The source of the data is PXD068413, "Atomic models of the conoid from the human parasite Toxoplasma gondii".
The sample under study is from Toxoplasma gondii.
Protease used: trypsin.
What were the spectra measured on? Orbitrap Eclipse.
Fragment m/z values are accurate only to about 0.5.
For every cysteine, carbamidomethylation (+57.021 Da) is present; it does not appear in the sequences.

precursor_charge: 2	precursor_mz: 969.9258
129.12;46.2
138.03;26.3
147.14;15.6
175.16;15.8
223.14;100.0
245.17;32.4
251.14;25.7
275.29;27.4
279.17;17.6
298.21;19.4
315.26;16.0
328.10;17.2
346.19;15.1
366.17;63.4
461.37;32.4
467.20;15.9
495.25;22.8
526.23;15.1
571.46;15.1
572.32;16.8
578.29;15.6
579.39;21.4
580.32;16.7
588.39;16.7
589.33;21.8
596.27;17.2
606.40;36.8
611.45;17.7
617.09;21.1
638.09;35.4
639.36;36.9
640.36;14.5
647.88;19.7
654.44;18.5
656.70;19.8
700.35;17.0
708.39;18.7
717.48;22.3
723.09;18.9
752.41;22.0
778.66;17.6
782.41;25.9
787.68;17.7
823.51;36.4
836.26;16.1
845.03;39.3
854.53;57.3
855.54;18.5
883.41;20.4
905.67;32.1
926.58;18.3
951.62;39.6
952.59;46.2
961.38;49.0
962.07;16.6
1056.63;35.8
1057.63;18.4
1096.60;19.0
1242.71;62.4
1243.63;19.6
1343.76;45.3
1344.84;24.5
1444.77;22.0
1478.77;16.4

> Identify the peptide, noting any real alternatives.
SYDETTGESDHQQWKK
Chance of being right: 0.99
Not ruled out: none found

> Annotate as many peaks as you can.
m/z 147.14: y1
m/z 275.29: y2
m/z 461.37: y3
m/z 589.33: y4
m/z 717.48: y5
m/z 854.53: y6
m/z 1056.63: y8
m/z 1242.71: y10
m/z 1343.76: y11
m/z 1444.77: y12
m/z 723.09: y12++
m/z 787.68: y13++
m/z 845.03: y14++
m/z 926.58: y15++
m/z 251.14: b2
m/z 366.17: b3
m/z 495.25: b4
m/z 596.27: b5
m/z 883.41: b8
m/z 1478.77: b13
m/z 129.12: y1-H2O
m/z 571.46: y4-H2O
m/z 572.32: y4-NH3
m/z 700.35: y5-NH3
m/z 578.29: b5-H2O
m/z 223.14: a2
m/z 467.20: a4
m/z 961.38: precursor-H2O++
m/z 855.54: y6 M+1
m/z 1057.63: y8 M+1
m/z 1243.63: y10 M+1
m/z 1344.84: y11 M+1